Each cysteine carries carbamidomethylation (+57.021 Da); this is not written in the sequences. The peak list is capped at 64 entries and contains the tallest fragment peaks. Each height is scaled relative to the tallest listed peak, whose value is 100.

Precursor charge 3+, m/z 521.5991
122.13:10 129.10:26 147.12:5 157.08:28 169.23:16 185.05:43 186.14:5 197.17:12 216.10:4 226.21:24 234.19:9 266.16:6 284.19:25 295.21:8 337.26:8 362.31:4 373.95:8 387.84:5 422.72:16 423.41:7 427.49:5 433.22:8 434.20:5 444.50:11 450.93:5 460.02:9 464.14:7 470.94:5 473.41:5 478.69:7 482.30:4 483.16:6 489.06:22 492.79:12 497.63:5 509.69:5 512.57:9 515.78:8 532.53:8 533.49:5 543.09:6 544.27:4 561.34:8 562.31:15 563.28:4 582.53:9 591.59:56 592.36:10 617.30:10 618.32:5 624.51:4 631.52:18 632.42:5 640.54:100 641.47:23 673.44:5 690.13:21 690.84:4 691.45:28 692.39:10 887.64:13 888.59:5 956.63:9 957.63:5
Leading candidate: SPVPKS[Phospho]PVEEAKSK
Match confidence: very high
Formula: C65H112N17O25P | Share of listed intensity explained: 62% | Bonds covered: 9 of 13 | Protein's organism: Homo sapiens | Observed mass: 1561.775 Da | Residues whose order the peaks leave open: S1-P2, P4-S6, P7-V8
Identified fragments:
147.12 → y1 +K
234.19 → y2 +S
362.31 → y3 +K
433.22 → y4 +A
562.31 → y5 +E
691.45 → y6 +E
887.64 → y8 +PV
444.50 → y8^2
640.54 → y11^2 +PKS[Phospho]
690.13 → y12^2 +V
185.05 → b2 +SP
284.19 → b3 +V
129.10 → y1-H2O
216.10 → y2-H2O
673.44 → y6-H2O
956.63 → y9-H3PO4
478.69 → y9-H3PO4^2
543.09 → y10-H3PO4^2
631.52 → y11-H2O^2
266.16 → b3-H2O
157.08 → a2
591.59 → y11-H3PO4^2 or y10^2
489.06 → parent-H3PO4^3
563.28 → y5 iso1
692.39 → y6 iso1
888.59 → y8 iso1
957.63 → y9-H3PO4 iso1

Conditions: organism=Homo sapiens. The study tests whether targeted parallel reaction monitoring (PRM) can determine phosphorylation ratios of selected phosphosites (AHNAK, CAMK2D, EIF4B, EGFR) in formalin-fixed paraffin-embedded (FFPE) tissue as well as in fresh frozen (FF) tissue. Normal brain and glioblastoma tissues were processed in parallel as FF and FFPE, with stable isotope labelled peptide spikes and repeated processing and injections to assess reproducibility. Conditions of this sample: material: formalin-fixed paraffin-embedded brain tissue; clinical group: normal brain. The experiment used Orbitrap Fusion Lumos as its mass spectrometer. The fragment scans are low resolution (about ±0.5 m/z).